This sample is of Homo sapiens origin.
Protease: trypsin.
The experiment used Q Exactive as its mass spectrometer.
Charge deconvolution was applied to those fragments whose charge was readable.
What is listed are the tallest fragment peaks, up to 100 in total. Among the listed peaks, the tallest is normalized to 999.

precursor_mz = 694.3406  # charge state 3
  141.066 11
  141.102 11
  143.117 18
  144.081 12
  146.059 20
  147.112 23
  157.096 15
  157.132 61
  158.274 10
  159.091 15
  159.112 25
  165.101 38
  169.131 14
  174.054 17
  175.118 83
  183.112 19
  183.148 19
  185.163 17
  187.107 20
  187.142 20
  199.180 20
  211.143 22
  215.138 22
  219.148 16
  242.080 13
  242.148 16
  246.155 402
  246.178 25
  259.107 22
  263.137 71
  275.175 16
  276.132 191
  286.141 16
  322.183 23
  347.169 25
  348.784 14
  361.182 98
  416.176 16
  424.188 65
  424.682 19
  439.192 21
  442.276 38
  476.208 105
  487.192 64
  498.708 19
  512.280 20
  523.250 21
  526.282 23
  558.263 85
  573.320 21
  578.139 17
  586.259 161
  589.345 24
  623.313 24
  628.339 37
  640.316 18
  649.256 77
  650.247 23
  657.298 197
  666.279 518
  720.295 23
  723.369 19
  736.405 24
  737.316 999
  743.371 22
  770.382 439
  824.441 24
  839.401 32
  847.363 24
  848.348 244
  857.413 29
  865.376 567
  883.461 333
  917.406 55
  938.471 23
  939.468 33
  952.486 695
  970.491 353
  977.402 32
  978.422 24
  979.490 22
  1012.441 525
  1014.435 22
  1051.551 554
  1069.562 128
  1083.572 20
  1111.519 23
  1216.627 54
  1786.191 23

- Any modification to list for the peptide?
  Yes, report oxidation to kynurenine on W14.

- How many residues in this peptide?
  Peptide length = 18 residues.

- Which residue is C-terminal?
  Arginine, written R.

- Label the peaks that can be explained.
  175.118: y(1) +R, 246.155: y(2) +A, 361.182: y(3) +D, 476.208: y(4) +D, 666.279: y(5) +W(kyn), 737.316: y(6) +A, 865.376: y(7) +Q, 1012.441: y(8) +F, 1111.519: y(9) +V, 487.192: b(4), 586.259: b(5) +V, 657.298: b(6) +A, 770.382: b(7) +L, 883.461: b(8) +L, 970.491: b(9) +S, 1069.562: b(10) +V, 1216.627: b(11) +F, 649.256: y(5)-NH3, 720.295: y(6)-NH3, 847.363: y(7)-H2O, 848.348: y(7)-NH3, 424.188: y(7)-H2O^2, 424.682: y(7)-NH3^2, 952.486: b(9)-H2O, 1051.551: b(10)-H2O, 526.282: b(10)-H2O^2, 558.263: a(5), 159.112: int. SV-CO, 187.107: int. SV, 276.132: int. FQ, 347.169: int. FQA, 439.192: int. SDHV, 159.091: imm(W)

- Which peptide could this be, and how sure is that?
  {"FSDHVALLSVFQAW(kyn)DDAR": "90%"}